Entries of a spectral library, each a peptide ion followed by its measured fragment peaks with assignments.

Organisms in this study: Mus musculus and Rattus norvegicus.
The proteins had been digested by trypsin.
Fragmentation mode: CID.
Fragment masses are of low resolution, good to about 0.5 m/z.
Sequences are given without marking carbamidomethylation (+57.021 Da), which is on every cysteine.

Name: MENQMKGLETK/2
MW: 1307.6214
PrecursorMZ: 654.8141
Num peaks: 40
230.02 10 y2-18
243.06 10 b2-18
248.03 43 y2
261.02 15 b2
359.12 18 y3-18
377.09 10 y3
391.99 12
490.15 11 y4
503.13 20 b4
506.99 20
515.97 28
524.69 98 y9^2
541.15 12
547.23 100 y5
548.30 12 y5 iso1
558.06 15
559.05 10
580.26 33 y10-18^2
589.09 37 y10^2
613.97 9
615.20 14
617.14 13 b5-17
621.52 11
622.38 17
627.93 21
657.38 9 y6-18
675.33 54 y6
788.36 9 y7-18
801.36 16 b7-18
806.41 67 y7
834.33 9
917.41 14 y8-17
932.39 22 b8
934.42 16 y8
1031.43 16 y9-17
1044.47 14 b9-17
1048.49 39 y9
1061.38 72 b9
1144.40 9 b10-18
1162.47 12 b10
Certainty: 0.99

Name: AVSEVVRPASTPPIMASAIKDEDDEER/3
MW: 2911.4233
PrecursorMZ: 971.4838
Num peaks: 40
433.24 17 y3
548.12 24
663.33 16 y5
741.45 46 b7
742.55 17 b7 iso1
792.33 43 y6
793.28 25 y6 iso1
804.19 22 b16^2
907.38 85 y7
908.58 100 y16^2
909.44 46
910.56 15
939.32 21 b19^2
1035.48 99 y8
1036.46 47 y8 iso1
1054.70 17
1061.50 36 b21^2
1062.16 19
1070.82 16
1071.58 16
1079.57 17 b11-18
1080.57 31 b11-17
1081.70 15 b11-17 iso1
1086.85 24 y20^2
1097.61 95 b11
1098.64 72 b11 iso1
1099.54 21
1148.62 63 y9
1149.59 35 y9 iso1
1183.85 58
1184.84 19
1219.61 29 y10
1220.67 17 y10 iso1
1241.24 51
1305.89 22
1306.76 27 y11
1307.68 33
1377.82 18 y12
1378.83 21
1509.78 21
Certainty: 0.99